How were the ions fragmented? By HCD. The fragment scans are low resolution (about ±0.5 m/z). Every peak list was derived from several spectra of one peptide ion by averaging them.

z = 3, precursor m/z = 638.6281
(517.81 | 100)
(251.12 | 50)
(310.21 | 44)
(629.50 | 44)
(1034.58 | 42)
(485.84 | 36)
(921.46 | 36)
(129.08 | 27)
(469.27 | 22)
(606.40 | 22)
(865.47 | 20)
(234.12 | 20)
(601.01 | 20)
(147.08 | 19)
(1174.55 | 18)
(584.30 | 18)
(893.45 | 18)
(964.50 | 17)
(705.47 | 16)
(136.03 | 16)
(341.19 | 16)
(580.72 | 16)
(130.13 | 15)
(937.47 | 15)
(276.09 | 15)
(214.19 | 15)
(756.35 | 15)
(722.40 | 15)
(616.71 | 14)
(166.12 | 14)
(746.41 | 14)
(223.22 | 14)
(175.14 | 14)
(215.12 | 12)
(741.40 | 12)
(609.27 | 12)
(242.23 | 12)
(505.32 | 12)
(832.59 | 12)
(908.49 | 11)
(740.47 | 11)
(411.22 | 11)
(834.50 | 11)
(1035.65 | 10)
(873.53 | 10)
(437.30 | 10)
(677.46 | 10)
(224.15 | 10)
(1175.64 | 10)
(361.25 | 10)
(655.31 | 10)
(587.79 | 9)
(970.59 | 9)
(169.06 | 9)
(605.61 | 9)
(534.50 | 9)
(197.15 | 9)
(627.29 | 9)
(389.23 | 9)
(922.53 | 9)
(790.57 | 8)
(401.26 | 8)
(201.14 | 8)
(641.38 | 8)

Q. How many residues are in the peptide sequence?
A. It contains 16 residues.

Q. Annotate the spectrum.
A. 147.08 -> y1+, 310.21 -> y2+, 641.38 -> y5+, 756.35 -> y6+, 893.45 -> y7+, 964.50 -> y8+, 1174.55 -> y10+, 587.79 -> y10++, 832.59 -> y14++, 251.12 -> b2+, 411.22 -> b3+, 740.47 -> b6+, 129.08 -> y1-H2O+, 629.50 -> y11-H2O++, 722.40 -> b6-H2O+, 223.22 -> a2+, 136.03 -> imm. Y, 1175.64 -> y10+ 13C

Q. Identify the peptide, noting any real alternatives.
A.
  LHC[+57.0215]DITPLAHDSEDYK (confidence 0.98)

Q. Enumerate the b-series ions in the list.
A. b2, b3 and b6.